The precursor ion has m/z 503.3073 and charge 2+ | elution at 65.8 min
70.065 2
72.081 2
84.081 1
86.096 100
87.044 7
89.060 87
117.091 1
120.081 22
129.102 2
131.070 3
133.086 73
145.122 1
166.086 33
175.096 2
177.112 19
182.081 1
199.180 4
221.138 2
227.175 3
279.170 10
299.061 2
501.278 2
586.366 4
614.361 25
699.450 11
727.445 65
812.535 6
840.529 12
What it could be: {"LRSSGLLLF": 0.60, "SARSVILIF": 0.25}
Precursor neutral mass: 1004.600 Da
What each peak is (first sequence): imm(L/I) at 86.096; imm(F) at 120.081; y1 at 166.086; internal LL-CO at 199.180; internal LL at 227.175; y2 at 279.170; b5 at 501.278; a6 at 586.366; b6 at 614.361; a7 at 699.450; b7 at 727.445; a8 at 812.535; b8 at 840.529

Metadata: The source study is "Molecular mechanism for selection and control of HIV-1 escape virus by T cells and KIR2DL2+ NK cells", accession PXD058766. The study's record names Homo sapiens and Human immunodeficiency virus 1. The sample: strain: CD4.221-C*12:02; material: B lymphoblastoid cells; treatment: HIV-1 NL4-3 PolV472A infection; genotype: virus Pol V472A mutant; time: 3 days post infection; extract: HLA class I peptides (W6/32 immunoprecipitation); fraction: even fraction pool. These are peptides measured without any protease digest. Which instrument? Q Exactive HF.